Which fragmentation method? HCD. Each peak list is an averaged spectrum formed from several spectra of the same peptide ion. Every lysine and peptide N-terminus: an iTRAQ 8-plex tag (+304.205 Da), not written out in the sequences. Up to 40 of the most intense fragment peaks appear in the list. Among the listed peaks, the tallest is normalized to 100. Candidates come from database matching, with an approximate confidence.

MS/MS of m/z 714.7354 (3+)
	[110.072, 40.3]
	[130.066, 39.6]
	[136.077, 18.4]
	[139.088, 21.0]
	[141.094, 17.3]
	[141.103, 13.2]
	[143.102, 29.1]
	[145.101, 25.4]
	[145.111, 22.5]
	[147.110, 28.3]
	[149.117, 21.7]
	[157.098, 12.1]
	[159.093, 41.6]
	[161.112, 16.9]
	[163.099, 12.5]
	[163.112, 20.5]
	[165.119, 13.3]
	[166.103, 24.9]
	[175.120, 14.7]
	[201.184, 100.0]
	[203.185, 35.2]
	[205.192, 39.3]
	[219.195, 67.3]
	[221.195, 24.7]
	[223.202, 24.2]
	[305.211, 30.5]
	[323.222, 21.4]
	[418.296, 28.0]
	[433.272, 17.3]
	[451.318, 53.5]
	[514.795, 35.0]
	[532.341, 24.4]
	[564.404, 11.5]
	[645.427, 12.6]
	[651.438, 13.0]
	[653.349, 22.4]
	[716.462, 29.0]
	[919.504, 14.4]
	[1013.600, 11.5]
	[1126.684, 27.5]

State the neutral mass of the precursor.
2141.184 Da, from (m/z − 1.00728) × 3.

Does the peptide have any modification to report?
Negative.

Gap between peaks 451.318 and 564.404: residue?
Delta = 113.086; match: leucine or isoleucine (L/I) (residue mass 113.084).

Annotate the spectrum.
y1 451.32
y2 564.40
y3 651.44
b1 433.27
b2 532.34
b7²⁺ 514.80
b9²⁺ 653.35
Imm-Y 136.08
Imm-W 159.09
tag ion 305.21

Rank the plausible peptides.
1. QVRPGADYNWSLK - confident, 99%

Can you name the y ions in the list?
y1, y2 and y3.

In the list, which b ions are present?
b1, b2, b7 and b9.

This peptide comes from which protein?
Lipoyl synthase (lipA, P60716), residues 204 to 216.

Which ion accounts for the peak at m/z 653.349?
The annotation at m/z 653.349 is b9²⁺, which stands for the first 9 residues (QVRPGADYN), charge 2+.